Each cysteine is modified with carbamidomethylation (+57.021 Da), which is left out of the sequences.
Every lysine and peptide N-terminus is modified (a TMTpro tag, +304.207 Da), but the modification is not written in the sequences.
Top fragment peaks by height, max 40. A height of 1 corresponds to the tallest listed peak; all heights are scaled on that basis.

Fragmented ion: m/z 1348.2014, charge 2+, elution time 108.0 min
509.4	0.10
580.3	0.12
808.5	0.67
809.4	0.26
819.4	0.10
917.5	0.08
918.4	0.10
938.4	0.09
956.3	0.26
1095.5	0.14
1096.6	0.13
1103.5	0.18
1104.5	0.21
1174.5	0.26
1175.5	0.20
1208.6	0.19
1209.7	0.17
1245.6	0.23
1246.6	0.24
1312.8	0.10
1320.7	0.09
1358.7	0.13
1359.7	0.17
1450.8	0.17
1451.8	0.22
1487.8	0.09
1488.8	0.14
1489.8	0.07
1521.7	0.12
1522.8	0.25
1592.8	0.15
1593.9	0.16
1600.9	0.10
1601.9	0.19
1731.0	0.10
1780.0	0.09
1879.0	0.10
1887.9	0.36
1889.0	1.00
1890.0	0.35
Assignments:
y8 917.5
y10 +GE 1103.5
y11 +A 1174.5
y12 +A 1245.6
y13 +L 1358.7
y14 +E 1487.8
y15 +L 1600.9
y18 +GTE 1887.9
b2 +GF 509.4
b3 +A 580.3
b5 +LD 808.5
b8 +GTE 1095.5
b9 +L 1208.6
b11 +EL 1450.8
b12 +A 1521.7
b13 +A 1592.8
b10-NH3 1320.7
a7 938.4
b5 iso1 809.4
y11 iso1 1175.5
b9 iso1 1209.7
b13 iso1 1593.9
Possible sequences:
1) GFALDGTELELAAGEVWTDAVAR 0.90
Mods: only the fixed ones; Share of listed intensity explained: 52%; Organism: Streptomyces formicae; Observed mass: 2694.388 Da; Order not shown by the fragments: G1-F2, L4-D5, G6-E8, G14-E15, V16-R23

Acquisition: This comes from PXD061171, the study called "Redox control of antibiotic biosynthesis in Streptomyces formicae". The sample analysed here came from Streptomyces formicae. The peptides result from digestion with trypsin. The measurements used Orbitrap Eclipse as the mass spectrometer and CID for fragmentation. Fragment tolerance: 0.5 m/z.